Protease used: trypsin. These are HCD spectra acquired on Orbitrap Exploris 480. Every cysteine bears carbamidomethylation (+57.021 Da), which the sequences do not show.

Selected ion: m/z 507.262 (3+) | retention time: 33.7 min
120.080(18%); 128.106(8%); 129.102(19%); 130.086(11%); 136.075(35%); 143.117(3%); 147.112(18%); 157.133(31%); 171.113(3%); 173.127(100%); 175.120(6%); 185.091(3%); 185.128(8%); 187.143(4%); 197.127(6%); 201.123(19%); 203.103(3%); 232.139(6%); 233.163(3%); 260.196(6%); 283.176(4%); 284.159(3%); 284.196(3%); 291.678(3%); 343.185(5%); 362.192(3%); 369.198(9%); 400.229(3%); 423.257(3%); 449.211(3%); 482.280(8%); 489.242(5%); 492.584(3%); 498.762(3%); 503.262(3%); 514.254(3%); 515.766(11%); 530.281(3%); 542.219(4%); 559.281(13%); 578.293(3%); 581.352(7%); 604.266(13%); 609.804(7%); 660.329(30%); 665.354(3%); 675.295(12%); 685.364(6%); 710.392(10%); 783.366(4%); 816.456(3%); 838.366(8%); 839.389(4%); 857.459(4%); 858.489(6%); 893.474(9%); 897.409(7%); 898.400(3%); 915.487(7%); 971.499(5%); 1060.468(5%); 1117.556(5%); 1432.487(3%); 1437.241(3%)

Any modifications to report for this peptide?
None.

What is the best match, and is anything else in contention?
SITTSHDLQNYLK - very high, 99%

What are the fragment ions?
129.102 (y1-H2O) | 130.086 (y1-NH3) | 136.075 (imm Y) | 147.112 (y1) | 173.127 (a2) | 185.091 (int. TT-H2O) | 201.123 (b2) | 203.103 (int. TT) | 260.196 (y2) | 284.159 (b3-H2O) | 423.257 (y3) | 515.766 (y8^2) | 559.281 (y9^2) | 609.804 (y10^2) | 660.329 (y11^2) | 665.354 (y5) | 893.474 (y7) | 1117.556 (y9)